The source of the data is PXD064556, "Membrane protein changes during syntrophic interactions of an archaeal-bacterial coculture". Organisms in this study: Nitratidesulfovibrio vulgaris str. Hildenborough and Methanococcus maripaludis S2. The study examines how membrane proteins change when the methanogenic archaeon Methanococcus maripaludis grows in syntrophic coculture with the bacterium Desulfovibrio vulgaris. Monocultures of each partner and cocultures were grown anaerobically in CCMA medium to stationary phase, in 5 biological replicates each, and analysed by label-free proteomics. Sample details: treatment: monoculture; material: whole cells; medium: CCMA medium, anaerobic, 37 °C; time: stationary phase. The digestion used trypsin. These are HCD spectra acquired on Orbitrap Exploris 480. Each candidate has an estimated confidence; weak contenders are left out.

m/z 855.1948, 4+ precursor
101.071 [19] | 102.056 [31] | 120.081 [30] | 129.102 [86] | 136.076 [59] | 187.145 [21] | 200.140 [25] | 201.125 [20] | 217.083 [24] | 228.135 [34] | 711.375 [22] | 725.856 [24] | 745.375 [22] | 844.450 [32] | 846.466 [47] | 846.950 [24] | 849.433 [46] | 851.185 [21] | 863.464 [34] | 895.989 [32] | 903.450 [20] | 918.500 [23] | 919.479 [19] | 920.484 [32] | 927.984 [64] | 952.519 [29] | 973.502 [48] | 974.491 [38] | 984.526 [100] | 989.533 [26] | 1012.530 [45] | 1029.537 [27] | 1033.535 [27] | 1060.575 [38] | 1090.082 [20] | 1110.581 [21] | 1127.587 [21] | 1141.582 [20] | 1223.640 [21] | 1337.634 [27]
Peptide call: DTGEKITVEYSNILEEVEKIVSM[+15.9949]YKENLK
Conf.: 90%
Error: +6.7 ppm
Share of listed intensity explained: 50%
Protein match: Proline--tRNA ligase (proS, Q6LZD3)
Position in protein: 355-383
Neutral mass: 3416.750 Da
Order taken from the database: D1-T2, G3-T7, S11-N12, E16-I20, V21-K29
Assignments: 102.06 is imm E, 129.10 is y1-H2O, 136.08 is imm Y, 217.08 is b2, 725.86 is b13 2+, 745.38 is b7, 844.45 is b8, 863.46 is y14 2+, 895.99 is y15-CH4SO 2+, 919.48 is y15-NH3 2+, 927.98 is y15 2+, 973.50 is b9, 984.53 is y16 2+, 1127.59 is y9, 1141.58 is y19 2+, 1223.64 is y10-NH3, 1337.63 is b12